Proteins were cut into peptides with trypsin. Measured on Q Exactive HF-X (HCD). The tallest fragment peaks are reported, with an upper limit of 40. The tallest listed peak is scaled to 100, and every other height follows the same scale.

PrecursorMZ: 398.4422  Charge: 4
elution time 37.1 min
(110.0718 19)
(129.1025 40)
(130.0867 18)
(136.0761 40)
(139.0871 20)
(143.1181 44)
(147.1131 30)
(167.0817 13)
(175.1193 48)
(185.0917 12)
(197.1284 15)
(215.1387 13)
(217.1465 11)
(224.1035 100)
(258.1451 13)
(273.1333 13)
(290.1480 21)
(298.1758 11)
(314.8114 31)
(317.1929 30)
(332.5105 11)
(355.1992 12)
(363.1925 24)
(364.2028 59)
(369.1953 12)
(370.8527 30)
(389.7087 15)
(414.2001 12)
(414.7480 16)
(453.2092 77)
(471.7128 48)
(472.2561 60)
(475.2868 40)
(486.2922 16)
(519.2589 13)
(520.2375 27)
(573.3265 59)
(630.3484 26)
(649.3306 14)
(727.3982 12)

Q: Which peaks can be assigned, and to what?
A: 175.12: y1 +R, 290.15: y2 +D, 453.21: y3 +Y, 649.33: y5 +PV, 414.20: b6^2, 471.71: b7^2 +D, 314.81: b7^3, 520.24: b8^2 +P, 110.07: imm. H, 136.08: imm. Y

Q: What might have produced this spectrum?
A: DFRDHRDPVYDR
Reliability: confident

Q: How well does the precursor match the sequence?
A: Calculation gives m/z 398.4407, hence an error of +3.9 ppm.

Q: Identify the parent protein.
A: Nuclear receptor coactivator 5 (Ncoa5, Q91W39), residues 98 to 109.

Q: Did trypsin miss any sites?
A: Missed cleavage count: 2; located after R3 and R6.

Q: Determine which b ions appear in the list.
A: b6, b7 and b8.